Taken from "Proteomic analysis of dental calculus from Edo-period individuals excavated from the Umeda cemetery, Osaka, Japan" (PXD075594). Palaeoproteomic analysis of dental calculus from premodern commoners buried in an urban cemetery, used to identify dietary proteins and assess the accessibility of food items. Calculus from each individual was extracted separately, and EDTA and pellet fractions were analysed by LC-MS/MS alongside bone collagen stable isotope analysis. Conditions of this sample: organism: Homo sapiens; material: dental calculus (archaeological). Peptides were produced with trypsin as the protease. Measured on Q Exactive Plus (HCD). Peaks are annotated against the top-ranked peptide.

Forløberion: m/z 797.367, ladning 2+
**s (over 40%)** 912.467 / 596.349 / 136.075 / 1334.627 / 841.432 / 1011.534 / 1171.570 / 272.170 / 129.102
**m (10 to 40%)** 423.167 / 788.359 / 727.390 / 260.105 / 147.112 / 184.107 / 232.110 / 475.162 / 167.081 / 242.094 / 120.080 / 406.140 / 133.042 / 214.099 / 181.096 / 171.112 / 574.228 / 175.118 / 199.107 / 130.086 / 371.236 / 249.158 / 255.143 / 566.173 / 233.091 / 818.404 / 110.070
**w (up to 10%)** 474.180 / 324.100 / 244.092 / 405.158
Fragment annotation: C(cam) immonium = 133.042, Y immonium = 136.075, int. VA = 171.112, y1 = 175.118, a2 = 232.110, b2-H2O = 242.094, y2-NH3 = 255.143, b2 = 260.105, y2 = 272.170, int. YC[Carbamidomethyl] = 324.100, y3 = 371.236, b3-H2O = 405.158, b3-NH3 = 406.140, b3 = 423.167, b4-NH3 = 566.173, y6 = 596.349, y7 = 727.390, precursor-H2O 2+ = 788.359, y8 = 841.432, y9 = 912.467, y10 = 1011.534, y11 = 1171.570, y12 = 1334.627
Match: QMYC[Carbamidomethyl]VANMPGAVPR
ID confidence: high
Modifications: carbamidomethylation on C4
Formula: C67H108N20O19S3
Bond coverage: 10 of 13
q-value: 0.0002
Observed mass: 1592.719 Da
Residues the ladder does not order: Q1-M2, P9-A11